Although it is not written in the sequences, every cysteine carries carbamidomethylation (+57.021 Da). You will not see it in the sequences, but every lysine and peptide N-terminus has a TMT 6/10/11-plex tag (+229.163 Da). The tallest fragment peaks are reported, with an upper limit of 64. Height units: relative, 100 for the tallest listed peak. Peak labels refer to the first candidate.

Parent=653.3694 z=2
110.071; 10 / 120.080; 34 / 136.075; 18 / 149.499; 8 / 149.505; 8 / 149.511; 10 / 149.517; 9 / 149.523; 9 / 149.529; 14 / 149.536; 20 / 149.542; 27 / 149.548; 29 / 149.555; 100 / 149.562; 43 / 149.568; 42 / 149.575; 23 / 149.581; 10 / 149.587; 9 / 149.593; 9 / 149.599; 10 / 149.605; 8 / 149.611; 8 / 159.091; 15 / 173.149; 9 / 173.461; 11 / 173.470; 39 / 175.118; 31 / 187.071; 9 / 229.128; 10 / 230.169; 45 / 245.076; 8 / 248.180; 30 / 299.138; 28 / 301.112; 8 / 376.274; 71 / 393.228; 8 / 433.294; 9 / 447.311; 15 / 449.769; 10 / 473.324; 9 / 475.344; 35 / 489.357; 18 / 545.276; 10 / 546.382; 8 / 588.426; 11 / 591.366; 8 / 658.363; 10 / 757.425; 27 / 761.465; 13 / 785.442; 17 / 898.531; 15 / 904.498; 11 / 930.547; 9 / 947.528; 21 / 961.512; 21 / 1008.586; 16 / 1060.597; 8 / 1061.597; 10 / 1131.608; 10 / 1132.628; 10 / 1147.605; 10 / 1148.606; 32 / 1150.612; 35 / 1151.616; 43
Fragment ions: whole tag 230.169, imm(F) 120.080, y1 175.118, b5 757.425, b7 961.512, y9 947.528, y7 761.465, b6 904.498, b4 658.363, y2-NH3 229.128, b9 1131.608, b8 isotope 1061.597, b3 545.276, b8 1060.597
Proposed sequence: EGELVFGVAR - 99%
Mods: only the fixed ones
Elemental formula: C56[13C]4H97N14[15N]O17
Monoisotopic mass: 1304.7291 Da
Explained intensity: 21%
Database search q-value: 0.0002
Stretches of unproven order: G2-E3

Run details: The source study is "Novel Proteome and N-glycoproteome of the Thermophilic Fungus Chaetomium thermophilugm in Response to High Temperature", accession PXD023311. The sample originates from Thermochaetoides thermophila. Sample conditions: strain: CGMCC 3.17990; material: mycelium; medium: CCM medium; time: 3 days growth; temperature: 30, 50 and 55 °C mixed in one TMT set; fraction: 15. Proteolysis: trypsin. The spectra come from Q Exactive Plus, and fragmentation was by HCD.